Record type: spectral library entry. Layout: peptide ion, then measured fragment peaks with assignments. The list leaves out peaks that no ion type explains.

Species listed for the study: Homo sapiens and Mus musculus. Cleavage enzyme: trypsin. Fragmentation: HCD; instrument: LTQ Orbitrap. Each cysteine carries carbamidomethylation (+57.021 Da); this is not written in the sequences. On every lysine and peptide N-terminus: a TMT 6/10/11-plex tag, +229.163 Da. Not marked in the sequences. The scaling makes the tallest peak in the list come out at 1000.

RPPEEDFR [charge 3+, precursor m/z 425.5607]
mz 112.0869, h 88, ann immonium R-NH3 | mz 120.0808, h 299, ann immonium F | mz 158.0923, h 177, ann y1-NH3 |
mz 175.1188, h 452, ann y1 | mz 193.6391, h 47, ann b1 2+ | mz 195.1125, h 28, ann int. PP |
mz 227.1024, h 51, ann int. PE | mz 230.1700, h 340, ann whole tag | mz 233.6523, h 149, ann b2-NH3 2+ |
mz 305.1606, h 138, ann y2-NH3 | mz 322.1871, h 1000, ann y2 | mz 324.1552, h 30, ann int. PPE |
mz 355.2132, h 75, ann b4 2+ | mz 356.1452, h 26, ann int. PEE | mz 386.2709, h 30, ann b1 |
mz 419.7342, h 131, ann b5 2+ | mz 437.2136, h 50, ann y3 | mz 453.1969, h 46, ann int. PPEE |
mz 466.2970, h 67, ann b2-NH3 | mz 471.1716, h 53, ann int. PEED | mz 477.2475, h 312, ann b6 2+ |
mz 548.2449, h 33, ann y4-H2O | mz 566.2563, h 70, ann y4 | mz 568.2237, h 87, ann int. PPEED |
mz 677.2872, h 68, ann y5-H2O | mz 692.3912, h 73, ann b4-NH3 | mz 695.2966, h 62, ann y5 |
mz 792.3502, h 93, ann y6 | mz 889.4020, h 100, ann y7
Conf.: firm

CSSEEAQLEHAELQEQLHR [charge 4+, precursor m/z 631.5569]
mz 110.0712, h 733, ann immonium H | mz 175.1187, h 671, ann y1 | mz 181.1082, h 104, ann int. HA-CO |
mz 200.1026, h 245, ann int. AQ | mz 209.1030, h 267, ann int. HA | mz 230.1699, h 194, ann whole tag |
mz 242.1496, h 82, ann int. QL | mz 249.0979, h 167, ann int. EH-H2O | mz 267.1085, h 208, ann int. EH |
mz 295.1510, h 184, ann y2-NH3 | mz 312.1775, h 375, ann y2 | mz 320.1350, h 214, ann int. EHA-H2O |
mz 329.1462, h 110, ann int. EAQ | mz 338.1457, h 234, ann int. EHA | mz 362.2066, h 96, ann a1 |
mz 380.1925, h 116, ann int. LEH | mz 390.2015, h 303, ann b1 | mz 425.2614, h 393, ann y3 |
mz 449.2383, h 84, ann a2 | mz 451.2293, h 101, ann int. LEHA | mz 459.2232, h 90, ann b2-H2O |
mz 477.2336, h 409, ann b2 | mz 536.2693, h 129, ann a3 | mz 536.2938, h 140, ann y4-NH3 |
mz 546.2547, h 274, ann b3-H2O | mz 553.3199, h 402, ann y4 | mz 564.2653, h 566, ann b3 |
mz 664.3514, h 87, ann y5-H2O | mz 665.3127, h 299, ann a4 | mz 675.2976, h 79, ann b4-H2O |
mz 682.3618, h 440, ann y5 | mz 692.3062, h 91, ann b10-NH3 2+ | mz 693.3074, h 1000, ann b4 |
mz 700.8179, h 329, ann b10 2+ | mz 736.3370, h 196, ann b11 2+ | mz 793.3934, h 223, ann y6-NH3 |
mz 794.3544, h 242, ann a5 | mz 800.8580, h 357, ann b12 2+ | mz 810.4200, h 270, ann y6 |
mz 822.3498, h 928, ann b5 | mz 893.3866, h 355, ann b6 | mz 923.5039, h 297, ann y7 |
mz 1021.4447, h 422, ann b7 | mz 1035.5227, h 121, ann y8-NH3 | mz 1052.5458, h 369, ann y8 |
mz 1106.5562, h 158, ann y9-NH3 | mz 1123.5826, h 542, ann y9 | mz 1134.5289, h 152, ann b8 |
mz 1260.6401, h 189, ann y10 | mz 1263.5701, h 390, ann b9
Conf.: firm